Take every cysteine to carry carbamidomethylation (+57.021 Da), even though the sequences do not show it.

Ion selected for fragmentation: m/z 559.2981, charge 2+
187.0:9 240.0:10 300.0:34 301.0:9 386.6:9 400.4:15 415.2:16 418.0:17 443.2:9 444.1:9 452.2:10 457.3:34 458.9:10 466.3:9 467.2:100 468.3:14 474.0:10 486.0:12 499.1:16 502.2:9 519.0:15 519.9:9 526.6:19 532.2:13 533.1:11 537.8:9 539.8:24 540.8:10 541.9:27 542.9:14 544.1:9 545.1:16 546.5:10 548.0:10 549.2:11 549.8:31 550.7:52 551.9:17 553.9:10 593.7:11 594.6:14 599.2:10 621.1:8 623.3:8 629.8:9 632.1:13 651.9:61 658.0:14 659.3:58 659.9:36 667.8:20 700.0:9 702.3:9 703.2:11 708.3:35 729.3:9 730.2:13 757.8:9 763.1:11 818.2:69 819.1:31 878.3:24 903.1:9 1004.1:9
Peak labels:
mz,ion
418.0,y4
519.0,y5 +T
632.1,y6 +I
703.2,y7 +A
818.2,y8 +D
300.0,b2 +IW
415.2,b3 +D
486.0,b4 +A
599.2,b5 +I
700.0,b6 +T
549.8,precursor-H2O^2
819.1,y8 isotope
Match: IWDAITGDVK
Reliability: 99%
Mods: none
Monoisotopic mass: 1116.5815 Da
Explained intensity: 23%
Order not fixed by the main ion series: I1-W2, G7-K10

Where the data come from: The protein sample was treated with trypsin for digestion. The technique used to fragment the peptides was CID. MS2 resolution: low (0.5 m/z tolerance).